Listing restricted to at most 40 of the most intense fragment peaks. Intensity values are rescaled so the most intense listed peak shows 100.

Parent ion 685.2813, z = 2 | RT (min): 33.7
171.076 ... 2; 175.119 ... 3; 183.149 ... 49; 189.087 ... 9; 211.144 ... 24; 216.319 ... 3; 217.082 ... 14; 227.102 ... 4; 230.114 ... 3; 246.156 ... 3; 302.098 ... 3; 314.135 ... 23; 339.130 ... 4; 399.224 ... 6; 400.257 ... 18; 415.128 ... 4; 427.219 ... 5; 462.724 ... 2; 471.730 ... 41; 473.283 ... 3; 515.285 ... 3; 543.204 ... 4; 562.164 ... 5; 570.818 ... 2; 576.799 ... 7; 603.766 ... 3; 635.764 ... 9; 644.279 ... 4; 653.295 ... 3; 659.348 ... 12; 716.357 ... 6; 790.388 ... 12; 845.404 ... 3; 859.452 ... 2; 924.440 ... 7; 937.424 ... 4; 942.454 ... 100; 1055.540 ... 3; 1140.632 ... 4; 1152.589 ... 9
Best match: EGDMM(+15.99)MGEQVAR (confidence 0.90)
Modifications: oxidation on M5 | Molecular formula: C52H88N16O21S3 | Theoretical neutral mass: 1368.5472 Da | Mass error: +0.6 ppm | Cleavages seen: 7 of 11 | Organism: Bos taurus | Measured neutral mass: 1368.548 Da
Ion assignments: y1 at 175.12 | y2 at 246.16 | b3 at 302.10 | b4-H2O at 415.13 | y4 at 473.28 | b5-H2O at 562.16 | y6 at 659.35 | y7 at 790.39 | y8 at 937.42
Likely co-fragmented peptide: SEPIPESNDGPVK, 2+, precursor 684.84. Ions: b2 at 217.08 | b3 at 314.14 | y4 at 400.26 | b4 at 427.22 | y5 at 515.29 | y7 at 716.36 | y8 at 845.40 | y9 at 942.45 | y10 at 1055.54 | y11 at 1152.59

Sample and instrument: Origin (species): Bos taurus. Experimental condition: material: testes parenchyma. Digestion enzyme: trypsin. Instrument and fragmentation method: Q Exactive, HCD.